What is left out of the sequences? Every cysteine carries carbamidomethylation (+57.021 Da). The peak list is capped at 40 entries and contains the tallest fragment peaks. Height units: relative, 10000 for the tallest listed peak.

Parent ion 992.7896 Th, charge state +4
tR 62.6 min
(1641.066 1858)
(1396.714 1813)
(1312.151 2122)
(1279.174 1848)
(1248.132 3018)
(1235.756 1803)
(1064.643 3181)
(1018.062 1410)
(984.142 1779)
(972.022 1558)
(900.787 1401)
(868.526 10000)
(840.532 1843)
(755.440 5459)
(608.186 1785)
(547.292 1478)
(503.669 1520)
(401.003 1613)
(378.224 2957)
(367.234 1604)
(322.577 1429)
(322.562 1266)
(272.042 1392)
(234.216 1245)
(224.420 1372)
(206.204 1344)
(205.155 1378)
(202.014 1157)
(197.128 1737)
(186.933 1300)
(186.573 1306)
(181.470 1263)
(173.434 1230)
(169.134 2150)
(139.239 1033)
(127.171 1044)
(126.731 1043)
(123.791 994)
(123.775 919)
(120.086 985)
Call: RITEALAIPVIGIGAGNVTDGQILVM[+15.9949]HDAFGITGGHIPK
Est. probability: 0.60
Neutral mass: 3967.129 Da
Fragment assignments: int(PVIG) (367.234), b_7++ (378.224), b_7 (755.440), a_8 (840.532), b_8 (868.526), b_10 (1064.643)

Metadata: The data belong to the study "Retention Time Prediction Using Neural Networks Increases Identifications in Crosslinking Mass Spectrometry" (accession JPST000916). Source organism: Escherichia coli. The sample: material: Fanconi anaemia monoubiquitin ligase complex; extract: SCX fractionation; fraction: SCX 25 to 28. The digest was prepared with trypsin. Recorded on Q Exactive.